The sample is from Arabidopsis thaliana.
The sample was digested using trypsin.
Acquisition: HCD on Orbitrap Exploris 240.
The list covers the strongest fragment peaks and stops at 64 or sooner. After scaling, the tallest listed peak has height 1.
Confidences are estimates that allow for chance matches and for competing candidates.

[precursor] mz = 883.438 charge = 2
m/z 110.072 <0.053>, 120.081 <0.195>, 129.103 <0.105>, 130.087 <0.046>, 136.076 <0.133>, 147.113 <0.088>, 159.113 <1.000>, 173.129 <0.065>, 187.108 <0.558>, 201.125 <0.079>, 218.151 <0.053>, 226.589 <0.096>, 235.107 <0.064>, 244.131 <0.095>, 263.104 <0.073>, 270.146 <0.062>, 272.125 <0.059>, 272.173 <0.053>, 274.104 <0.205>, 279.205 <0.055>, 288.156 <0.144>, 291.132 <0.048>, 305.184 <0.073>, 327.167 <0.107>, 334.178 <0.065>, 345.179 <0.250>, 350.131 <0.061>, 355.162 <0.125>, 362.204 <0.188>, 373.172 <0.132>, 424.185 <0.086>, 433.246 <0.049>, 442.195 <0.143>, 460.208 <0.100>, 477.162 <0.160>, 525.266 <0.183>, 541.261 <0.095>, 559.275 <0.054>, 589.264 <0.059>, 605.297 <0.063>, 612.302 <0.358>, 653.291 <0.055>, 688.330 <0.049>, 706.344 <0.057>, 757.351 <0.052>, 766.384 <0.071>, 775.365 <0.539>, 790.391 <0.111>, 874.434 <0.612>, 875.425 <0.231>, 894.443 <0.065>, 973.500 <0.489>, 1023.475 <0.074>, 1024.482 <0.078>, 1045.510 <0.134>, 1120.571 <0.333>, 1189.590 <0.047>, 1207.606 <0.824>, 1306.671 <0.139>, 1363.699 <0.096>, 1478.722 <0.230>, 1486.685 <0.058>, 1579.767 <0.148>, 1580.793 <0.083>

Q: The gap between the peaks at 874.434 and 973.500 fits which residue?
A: The spacing comes out at 99.066. That corresponds to valine (V), residue mass 99.068.

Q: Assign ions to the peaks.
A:
120.08 F immonium
129.10 y1-H2O
130.09 y1-NH3
136.08 Y immonium
147.11 y1
159.11 a2
187.11 b2
201.13 y2-NH3
218.15 y2
235.11 internal SF
244.13 internal GVS
270.15 b3-H2O
272.13 internal N(deam)GV
274.10 internal TN(deam)G
288.16 b3
305.18 y3
334.18 internal VSF
345.18 y4-NH3
362.20 y4
373.17 internal VTN(deam)G
433.25 internal VSFV
442.20 b5-H2O
460.21 b5
525.27 y5
541.26 b6-H2O
559.28 b6
612.30 y6
757.35 y7-H2O
775.37 y7
790.39 y15 2+
874.43 y8
875.43 b9-NH3
973.50 y9
1120.57 y10
1189.59 y11-H2O
1207.61 y11
1306.67 y12
1363.70 y13
1478.72 y14
1579.77 y15

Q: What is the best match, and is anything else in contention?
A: SVTN(deam)GVSFVVYSYGSAK (99%)